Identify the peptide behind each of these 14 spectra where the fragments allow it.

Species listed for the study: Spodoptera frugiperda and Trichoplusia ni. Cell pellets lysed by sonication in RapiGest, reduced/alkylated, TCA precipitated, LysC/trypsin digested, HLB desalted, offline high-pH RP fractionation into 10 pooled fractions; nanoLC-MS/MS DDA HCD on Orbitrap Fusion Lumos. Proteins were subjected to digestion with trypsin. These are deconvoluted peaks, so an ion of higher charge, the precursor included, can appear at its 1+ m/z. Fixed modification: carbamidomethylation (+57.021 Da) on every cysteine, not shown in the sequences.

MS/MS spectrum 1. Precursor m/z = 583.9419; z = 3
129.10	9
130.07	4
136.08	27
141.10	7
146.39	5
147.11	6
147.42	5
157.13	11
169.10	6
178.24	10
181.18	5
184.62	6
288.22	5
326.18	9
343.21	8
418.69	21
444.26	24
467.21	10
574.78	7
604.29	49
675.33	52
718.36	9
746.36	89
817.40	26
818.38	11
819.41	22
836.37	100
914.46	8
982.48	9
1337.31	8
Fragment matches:
mz,ion
836.37,b8+
746.36,y7+
675.33,y6+
604.29,y5+
817.40,y8+
444.26,y4+
418.69,b8++
467.21,b9++
326.18,y3-NH3+
343.21,y3+
914.46,y9+
141.10,int(PA-CO)
169.10,int(PA)
Likeliest peptide: TPAHGAWDPAAACTPAR (confidence 0.90)
Elemental formula: C75H112N24O23S
Calculated monoisotopic mass: 1748.8053 Da
Precursor mass error: -0.8 ppm
Bonds covered: 7 of 16

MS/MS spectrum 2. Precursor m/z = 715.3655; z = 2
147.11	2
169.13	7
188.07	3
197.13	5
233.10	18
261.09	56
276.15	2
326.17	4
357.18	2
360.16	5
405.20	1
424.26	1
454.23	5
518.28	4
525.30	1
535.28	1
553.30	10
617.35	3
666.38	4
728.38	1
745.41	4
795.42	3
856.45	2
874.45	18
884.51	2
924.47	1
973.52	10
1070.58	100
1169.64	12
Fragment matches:
mz,ion
1070.58,y9+
261.09,b2+
233.10,a2+
874.45,y7+
1169.64,y10+
553.30,int(PVEQV)
973.52,y8+
169.13,int(VP-CO)
197.13,int(VP)
454.23,int(PVEQ)
360.16,b3+
518.28,y4+
745.41,y6+
326.17,int(EVP)
617.35,y5+
357.18,int(VEQ)
276.15,y2+
856.45,y7-H2O+
147.11,y1+
728.38,y6-NH3+
405.20,y3+
Likeliest peptide: MEVPVEQVLEEK (confidence 0.99)
Elemental formula: C62H104N14O22S
Calculated monoisotopic mass: 1428.7170 Da
Precursor mass error: -0.4 ppm
Bonds covered: 10 of 11

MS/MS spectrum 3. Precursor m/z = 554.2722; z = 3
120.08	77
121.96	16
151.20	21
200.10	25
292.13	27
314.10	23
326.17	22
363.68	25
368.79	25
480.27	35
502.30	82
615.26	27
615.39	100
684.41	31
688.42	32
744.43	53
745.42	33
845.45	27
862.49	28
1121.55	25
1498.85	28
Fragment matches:
mz,ion
615.39,y6+
502.30,y5+
744.43,y7+
314.10,b3-H2O+
Likeliest peptide: DSEADSIAQEIAANVK (confidence 0.60)

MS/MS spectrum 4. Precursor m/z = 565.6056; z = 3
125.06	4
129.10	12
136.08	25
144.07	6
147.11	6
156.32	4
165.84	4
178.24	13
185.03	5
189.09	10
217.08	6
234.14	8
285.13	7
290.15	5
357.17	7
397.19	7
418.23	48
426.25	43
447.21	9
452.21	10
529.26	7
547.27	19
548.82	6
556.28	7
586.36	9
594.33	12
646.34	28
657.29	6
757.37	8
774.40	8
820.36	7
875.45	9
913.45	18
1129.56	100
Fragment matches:
mz,ion
418.23,y4+
646.34,y6+
136.08,immonium Y
547.27,y5+
129.10,y1-H2O+
452.21,b7-H2O++
875.45,y8+
234.14,y2+
757.37,y7-NH3+
774.40,y7+
820.36,b6+
529.26,y5-H2O+
285.13,b2+
147.11,y1+
657.29,b5+
Likeliest peptide: HFKEDYTQVEPSSK (confidence 0.99)
Elemental formula: C75H111N19O26
Calculated monoisotopic mass: 1693.7948 Da
Precursor mass error: +0.1 ppm
Bonds covered: 9 of 13

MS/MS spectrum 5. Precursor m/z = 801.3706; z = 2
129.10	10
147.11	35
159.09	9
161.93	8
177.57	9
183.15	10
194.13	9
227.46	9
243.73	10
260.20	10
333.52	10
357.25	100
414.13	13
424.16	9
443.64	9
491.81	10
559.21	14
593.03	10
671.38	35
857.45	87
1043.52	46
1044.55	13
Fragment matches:
mz,ion
357.25,y3+
857.45,y7+
1043.52,y8+
671.38,y6+
147.11,y1+
559.21,b5+
414.13,b4-NH3+
129.10,y1-H2O+
260.20,y2+
159.09,immonium W
Likeliest peptide: SDNNQWWNAEPLK (confidence 0.99)
Elemental formula: C71H100N20O23
Calculated monoisotopic mass: 1600.7270 Da
Precursor mass error: -0.2 ppm
Bonds covered: 6 of 12

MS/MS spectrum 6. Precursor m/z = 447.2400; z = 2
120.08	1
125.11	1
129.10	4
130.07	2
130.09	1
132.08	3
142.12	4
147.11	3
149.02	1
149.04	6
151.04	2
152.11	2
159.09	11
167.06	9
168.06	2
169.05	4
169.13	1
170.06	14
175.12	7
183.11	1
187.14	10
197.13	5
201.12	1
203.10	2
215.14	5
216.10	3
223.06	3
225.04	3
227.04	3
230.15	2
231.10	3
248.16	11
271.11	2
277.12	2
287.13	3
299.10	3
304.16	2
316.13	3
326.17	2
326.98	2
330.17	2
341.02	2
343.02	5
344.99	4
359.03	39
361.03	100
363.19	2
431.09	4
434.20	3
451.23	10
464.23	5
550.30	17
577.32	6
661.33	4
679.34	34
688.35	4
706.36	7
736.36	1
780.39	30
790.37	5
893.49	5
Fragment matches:
mz,ion
679.34,y5+
780.39,y6+
550.30,y4+
187.14,a2+
451.23,y3+
175.12,y1+
197.13,b2-H2O+
215.14,b2+
661.33,y5-H2O+
287.13,y2-NH3+
434.20,y3-NH3+
326.17,b3-H2O+
330.17,int(TEV)
304.16,y2+
120.08,immonium F
Likeliest peptide: LTEVFER (confidence 0.99)
Elemental formula: C40H64N10O13
Calculated monoisotopic mass: 892.4654 Da
Precursor mass error: +0.0 ppm
Bonds covered: 6 of 6

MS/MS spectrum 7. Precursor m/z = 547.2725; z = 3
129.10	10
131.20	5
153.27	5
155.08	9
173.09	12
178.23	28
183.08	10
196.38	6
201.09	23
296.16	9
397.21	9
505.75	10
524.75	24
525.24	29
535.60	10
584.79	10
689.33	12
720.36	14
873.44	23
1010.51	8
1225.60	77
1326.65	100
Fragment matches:
mz,ion
1326.65,y13+
1225.60,y12+
524.75,b11-NH3++
201.09,b2+
873.44,y8+
720.36,y14++
689.33,y6+
173.09,a2+
183.08,b2-H2O+
584.79,y11++
505.75,y9++
129.10,y1-H2O+
296.16,b3-H2O+
397.21,b4-H2O+
1010.51,y9+
Likeliest peptide: EALTGTGHAINDQANK (confidence 0.90)
Elemental formula: C67H110N22O26
Calculated monoisotopic mass: 1638.7962 Da
Precursor mass error: -0.3 ppm
Bonds covered: 7 of 15

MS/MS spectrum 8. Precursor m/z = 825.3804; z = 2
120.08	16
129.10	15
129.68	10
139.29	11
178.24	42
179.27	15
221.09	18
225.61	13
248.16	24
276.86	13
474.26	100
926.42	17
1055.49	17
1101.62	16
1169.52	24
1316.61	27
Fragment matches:
mz,ion
474.26,y4+
1316.61,y11+
248.16,y2+
1169.52,y10+
221.09,b2+
926.42,y8+
1055.49,y9+
120.08,immonium F
129.10,y1-H2O+
Likeliest peptide: GYIFNEMSSFPETK (confidence 0.90)
Elemental formula: C75H108N16O24S
Calculated monoisotopic mass: 1648.7443 Da
Precursor mass error: +1.2 ppm
Bonds covered: 7 of 13

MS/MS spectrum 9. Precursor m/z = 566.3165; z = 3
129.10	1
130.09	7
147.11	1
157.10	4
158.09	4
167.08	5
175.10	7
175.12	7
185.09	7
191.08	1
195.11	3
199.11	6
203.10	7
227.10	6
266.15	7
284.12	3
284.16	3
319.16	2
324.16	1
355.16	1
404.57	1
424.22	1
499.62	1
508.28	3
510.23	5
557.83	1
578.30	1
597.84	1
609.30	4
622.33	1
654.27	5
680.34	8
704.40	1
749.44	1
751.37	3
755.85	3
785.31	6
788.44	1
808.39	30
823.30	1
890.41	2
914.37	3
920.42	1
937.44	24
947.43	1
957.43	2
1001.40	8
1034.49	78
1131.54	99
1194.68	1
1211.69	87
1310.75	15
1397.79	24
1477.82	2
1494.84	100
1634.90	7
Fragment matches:
mz,ion
1494.84,y14+
1211.69,y11+
1397.79,y13+
1310.75,y12+
266.15,int(PSV-H2O)
175.12,y1+
185.09,b2-H2O+
203.10,b2+
199.11,int(TP)
158.09,y1-NH3+
508.28,y9++
284.16,int(PSV)
1477.82,y14-NH3+
597.84,y11-NH3++
Likeliest peptide: TTPSVPVTSLTQPGRR (confidence 0.90)
Elemental formula: C72H125N23O24
Calculated monoisotopic mass: 1695.9268 Da
Precursor mass error: +0.5 ppm
Bonds covered: 6 of 15

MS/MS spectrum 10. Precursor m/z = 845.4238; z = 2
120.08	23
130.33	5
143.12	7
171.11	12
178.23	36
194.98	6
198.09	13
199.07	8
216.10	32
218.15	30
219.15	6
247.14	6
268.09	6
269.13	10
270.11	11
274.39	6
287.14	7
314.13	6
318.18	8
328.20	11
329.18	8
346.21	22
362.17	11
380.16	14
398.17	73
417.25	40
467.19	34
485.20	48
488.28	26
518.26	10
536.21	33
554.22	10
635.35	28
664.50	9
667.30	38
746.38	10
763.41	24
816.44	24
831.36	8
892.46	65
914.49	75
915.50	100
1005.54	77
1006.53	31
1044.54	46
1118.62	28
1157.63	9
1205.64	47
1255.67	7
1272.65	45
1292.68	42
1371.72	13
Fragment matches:
mz,ion
1005.54,y9+
398.17,b4+
892.46,y8+
485.20,b5+
1205.64,y11+
1292.68,y12+
417.25,y4+
667.30,b7-H2O+
467.19,b5-H2O+
216.10,int(SQ)
218.15,y2+
635.35,y6+
1118.62,y10+
488.28,y5+
763.41,y7+
120.08,immonium F
346.21,y3+
380.16,b4-H2O+
198.09,int(SQ-H2O)
270.11,b3+
328.20,y3-H2O+
554.22,b6-H2O+
518.26,int(LEQF)
269.13,int(ASQ-H2O)
746.38,y7-NH3+
329.18,y3-NH3+
287.14,int(ASQ)
Likeliest peptide: [-17.0265]-QASQSSLLEQFAAQAK (confidence 0.99)
Elemental formula: C73H116N20O26
Calculated monoisotopic mass: 1688.8370 Da
Precursor mass error: -2.3 ppm
Bonds covered: 12 of 15

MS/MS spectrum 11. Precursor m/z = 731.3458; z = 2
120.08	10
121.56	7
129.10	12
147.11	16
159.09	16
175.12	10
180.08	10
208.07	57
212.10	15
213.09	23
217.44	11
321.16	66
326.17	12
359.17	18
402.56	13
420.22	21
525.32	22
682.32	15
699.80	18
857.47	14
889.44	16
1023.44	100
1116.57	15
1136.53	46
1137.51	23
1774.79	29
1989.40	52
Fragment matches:
mz,ion
1023.44,y8+
1136.53,y9+
213.09,b2+
326.17,b3+
120.08,immonium F
175.12,y1+
Likeliest peptide: DPILDDVEDFQR (confidence 0.90)
Elemental formula: C63H96N16O24
Calculated monoisotopic mass: 1460.6783 Da
Precursor mass error: -0.9 ppm
Bonds covered: 4 of 11

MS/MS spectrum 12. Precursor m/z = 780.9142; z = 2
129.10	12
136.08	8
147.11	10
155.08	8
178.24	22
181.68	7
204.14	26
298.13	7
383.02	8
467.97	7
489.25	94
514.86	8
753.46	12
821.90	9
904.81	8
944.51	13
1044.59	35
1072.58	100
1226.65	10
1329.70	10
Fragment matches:
mz,ion
1072.58,b9+
489.25,y5+
1044.59,a9+
204.14,y2+
944.51,b8+
129.10,y1-H2O+
147.11,y1+
1226.65,b11+
155.08,int(PG)
136.08,immonium Y
Likeliest peptide: DRPSLVIYQPGMGK (confidence 0.90)
Elemental formula: C69H113N19O20S
Calculated monoisotopic mass: 1559.8130 Da
Precursor mass error: +0.5 ppm
Bonds covered: 5 of 13

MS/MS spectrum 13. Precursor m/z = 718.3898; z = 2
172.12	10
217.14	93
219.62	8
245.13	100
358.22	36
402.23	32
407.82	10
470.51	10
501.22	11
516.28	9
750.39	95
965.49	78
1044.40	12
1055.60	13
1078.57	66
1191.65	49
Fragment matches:
mz,ion
245.13,b2+
750.39,y7+
217.14,a2+
965.49,y9+
1078.57,y10+
1191.65,y11+
358.22,b3+
402.23,y4+
516.28,y5+
Likeliest peptide: MIILNTPHNPTGK (confidence 0.99)
Elemental formula: C63H106N18O18S
Calculated monoisotopic mass: 1434.7653 Da
Precursor mass error: -0.2 ppm
Bonds covered: 6 of 12

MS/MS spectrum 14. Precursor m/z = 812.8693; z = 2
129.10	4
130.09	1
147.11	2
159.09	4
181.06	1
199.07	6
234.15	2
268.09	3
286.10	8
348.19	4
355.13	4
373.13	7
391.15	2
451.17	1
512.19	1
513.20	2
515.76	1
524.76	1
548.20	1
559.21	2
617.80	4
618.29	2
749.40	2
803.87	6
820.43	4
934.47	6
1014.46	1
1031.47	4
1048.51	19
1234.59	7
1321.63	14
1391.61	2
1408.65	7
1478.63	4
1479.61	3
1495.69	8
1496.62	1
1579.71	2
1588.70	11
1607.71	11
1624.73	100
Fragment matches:
mz,ion
1624.73,p+
1048.51,y9+
1321.63,y11+
286.10,b3-H2O+
373.13,b4-H2O+
1408.65,y12+
1234.59,y10+
199.07,b2-H2O+
803.87,p-H2O++
1478.63,b13+
159.09,immonium W
129.10,y1-H2O+
617.80,y10++
1031.47,y9-NH3+
1391.61,b12+
147.11,y1+
559.21,b5-H2O+
391.15,b4+
234.15,y2+
524.76,y9++
515.76,y9-H2O++
130.09,y1-NH3+
Likeliest peptide: TDSSWQRNNNSTSK (confidence 0.90)
Elemental formula: C64H101N23O27
Calculated monoisotopic mass: 1623.7237 Da
Precursor mass error: +0.2 ppm
Bonds covered: 6 of 13